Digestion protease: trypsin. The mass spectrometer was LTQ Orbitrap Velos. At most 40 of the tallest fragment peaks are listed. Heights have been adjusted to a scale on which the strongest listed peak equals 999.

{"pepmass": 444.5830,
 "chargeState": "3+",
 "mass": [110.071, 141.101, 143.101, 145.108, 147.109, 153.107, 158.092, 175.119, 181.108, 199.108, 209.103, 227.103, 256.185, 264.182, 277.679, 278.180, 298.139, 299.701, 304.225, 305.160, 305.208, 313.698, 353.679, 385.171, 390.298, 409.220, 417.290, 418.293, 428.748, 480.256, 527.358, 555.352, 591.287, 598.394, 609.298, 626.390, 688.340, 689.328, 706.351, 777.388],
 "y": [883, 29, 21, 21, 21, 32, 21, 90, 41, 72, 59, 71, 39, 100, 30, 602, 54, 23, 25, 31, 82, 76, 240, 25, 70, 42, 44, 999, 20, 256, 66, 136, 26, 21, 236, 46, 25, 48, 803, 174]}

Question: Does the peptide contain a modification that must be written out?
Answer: Yes, it is modified: an iTRAQ 8-plex tag on the N-terminus.

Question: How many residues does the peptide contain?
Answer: Residue count: 9.

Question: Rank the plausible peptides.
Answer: (+304.21)-LHAPEASFR - 0.99

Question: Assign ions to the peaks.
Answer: 110.071 = imm(H); 158.092 = y1-NH3; 175.119 = y1; 181.108 = internal-HA-CO; 199.108 = internal-PE-CO; 209.103 = internal-HA; 227.103 = internal-PE; 278.180 = b2(2+); 298.139 = internal-APE; 305.160 = y2-NH3; 313.698 = b3(2+); 353.679 = y6(2+); 385.171 = internal-PEAS; 390.298 = a1; 409.220 = y3; 418.293 = b1; 480.256 = y4; 527.358 = a2; 555.352 = b2; 591.287 = y5-H2O; 598.394 = a3; 609.298 = y5; 626.390 = b3; 688.340 = y6-H2O; 689.328 = y6-NH3; 706.351 = y6; 777.388 = y7